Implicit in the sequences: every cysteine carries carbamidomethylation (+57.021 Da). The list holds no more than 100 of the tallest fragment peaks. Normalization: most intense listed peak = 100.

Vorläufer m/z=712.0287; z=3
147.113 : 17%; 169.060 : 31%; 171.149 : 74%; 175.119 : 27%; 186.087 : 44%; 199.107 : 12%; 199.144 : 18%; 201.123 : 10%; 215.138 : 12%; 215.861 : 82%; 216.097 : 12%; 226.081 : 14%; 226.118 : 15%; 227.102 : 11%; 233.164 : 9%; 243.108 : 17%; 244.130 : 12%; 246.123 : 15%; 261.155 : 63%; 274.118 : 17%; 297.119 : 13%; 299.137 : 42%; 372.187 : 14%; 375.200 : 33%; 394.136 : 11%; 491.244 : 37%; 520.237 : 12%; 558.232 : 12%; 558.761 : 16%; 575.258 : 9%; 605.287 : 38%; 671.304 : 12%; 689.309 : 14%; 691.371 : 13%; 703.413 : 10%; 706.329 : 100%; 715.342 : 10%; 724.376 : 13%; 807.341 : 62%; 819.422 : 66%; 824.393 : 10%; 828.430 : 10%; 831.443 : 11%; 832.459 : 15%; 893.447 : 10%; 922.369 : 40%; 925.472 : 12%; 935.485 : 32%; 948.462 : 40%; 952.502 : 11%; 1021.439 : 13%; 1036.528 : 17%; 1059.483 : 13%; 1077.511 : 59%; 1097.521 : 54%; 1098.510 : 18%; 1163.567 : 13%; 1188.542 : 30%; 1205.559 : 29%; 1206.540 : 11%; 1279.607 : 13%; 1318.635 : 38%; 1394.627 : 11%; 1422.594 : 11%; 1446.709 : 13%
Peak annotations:
y1	147.11
b2-NH3	169.06
b2	186.09
LT internal	215.14
TN internal	216.10
NQ internal	243.11
y2-NH3	244.13
y4++	246.12
y2	261.16
b3-NH3	297.12
y3-H2O	372.19
NFL internal	375.20
y4	491.24
b5-NH3	558.23
b5	575.26
y5	605.29
b6-NH3	671.30
y6-NH3	689.31
y6	706.33
y7	819.42
y8	948.46
y9-H2O	1059.48
y9	1077.51
y10-NH3	1188.54
y10	1205.56
y11	1318.64
Hits:
#1 ANQNFLKLQEELTNTENK	very strong, 99%
PTMs: none; Elemental formula: C91H148N26O33; Intensity explained: 49%; Cleavages seen: 12 of 17; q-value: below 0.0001; Protein: LemA family protein (lemA, Q93D94); Precursor neutral mass: 2133.064 Da

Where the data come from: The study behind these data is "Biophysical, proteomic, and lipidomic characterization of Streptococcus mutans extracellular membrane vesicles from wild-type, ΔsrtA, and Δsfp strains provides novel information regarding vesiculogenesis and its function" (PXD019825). The sample is from Streptococcus mutans serotype C. The protein sample was treated with trypsin for digestion. The experiment used Q Exactive HF as its mass spectrometer.